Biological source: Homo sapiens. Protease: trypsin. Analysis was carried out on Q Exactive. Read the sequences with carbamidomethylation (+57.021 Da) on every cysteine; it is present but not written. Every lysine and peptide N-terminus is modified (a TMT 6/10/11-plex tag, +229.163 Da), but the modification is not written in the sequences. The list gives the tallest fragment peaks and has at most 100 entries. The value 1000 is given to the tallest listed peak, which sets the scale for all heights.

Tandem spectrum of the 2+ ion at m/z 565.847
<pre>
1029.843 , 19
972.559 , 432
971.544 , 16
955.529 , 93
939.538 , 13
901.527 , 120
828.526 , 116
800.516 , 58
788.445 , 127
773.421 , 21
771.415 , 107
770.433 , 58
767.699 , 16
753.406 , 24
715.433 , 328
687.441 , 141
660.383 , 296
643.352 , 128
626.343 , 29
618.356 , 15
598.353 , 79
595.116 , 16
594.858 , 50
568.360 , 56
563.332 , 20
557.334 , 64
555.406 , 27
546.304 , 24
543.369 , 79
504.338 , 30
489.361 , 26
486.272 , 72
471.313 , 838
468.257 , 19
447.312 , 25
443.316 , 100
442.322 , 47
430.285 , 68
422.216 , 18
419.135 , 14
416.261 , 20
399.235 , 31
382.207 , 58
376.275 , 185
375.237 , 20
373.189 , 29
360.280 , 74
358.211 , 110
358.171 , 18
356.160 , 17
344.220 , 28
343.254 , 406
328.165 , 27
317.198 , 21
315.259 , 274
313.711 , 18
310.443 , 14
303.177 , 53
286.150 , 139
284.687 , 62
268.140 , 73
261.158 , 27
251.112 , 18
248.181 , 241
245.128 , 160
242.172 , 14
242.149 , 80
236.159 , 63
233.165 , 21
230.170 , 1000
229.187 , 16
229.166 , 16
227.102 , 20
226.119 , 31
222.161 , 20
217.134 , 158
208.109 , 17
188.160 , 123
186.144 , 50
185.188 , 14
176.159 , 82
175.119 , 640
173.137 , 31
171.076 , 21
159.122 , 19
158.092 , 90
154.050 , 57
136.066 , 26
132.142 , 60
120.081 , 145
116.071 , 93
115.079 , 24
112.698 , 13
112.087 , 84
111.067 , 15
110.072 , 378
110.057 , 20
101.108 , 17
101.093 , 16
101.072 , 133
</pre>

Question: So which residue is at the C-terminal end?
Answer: Residue: arginine (R).

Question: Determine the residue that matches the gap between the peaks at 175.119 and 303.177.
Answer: The gap is 128.058, which matches glutamine (Q), residue mass 128.059.

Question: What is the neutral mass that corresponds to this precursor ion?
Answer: 1129.679 Da, i.e. (m/z − 1.00728) × 2.

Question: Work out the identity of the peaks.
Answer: 230.170 intact tag, 471.313 b2, 175.119 y1, 343.254 b1, 715.433 b4, 660.383 y5, 315.259 a1, 245.128 internal PF, 217.134 internal PF-CO, 120.081 immonium F, 687.441 a4, 286.150 y2-NH3, 101.072 immonium Q, 643.352 y5-NH3, 788.445 y6, 358.211 internal PFL, 771.415 y6-NH3, 443.316 a2, 158.092 y1-NH3, 112.087 immonium R-NH3, 242.149 internal LQ, 486.272 internal QPFL, 557.334 parent-NH3++, 568.360 b3, 303.177 y2, 226.119 internal QP, 399.235 y3-NH3, 373.189 internal QPF, 261.158 internal FL, 546.304 y4-NH3, 233.165 internal FL-CO, 563.332 y4, 416.261 y3

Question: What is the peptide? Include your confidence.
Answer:
#1 LQPFLQR (99%)

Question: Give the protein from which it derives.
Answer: Large proline-rich protein BAG6 (BAG6, P46379), residues 290 to 296.

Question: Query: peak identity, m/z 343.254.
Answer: The ion b1 accounts for m/z 343.254: the first residue (L), charge 1+.

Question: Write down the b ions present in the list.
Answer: b1, b2, b3 and b4.

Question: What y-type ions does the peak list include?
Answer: y1, y2, y3, y4, y5 and y6.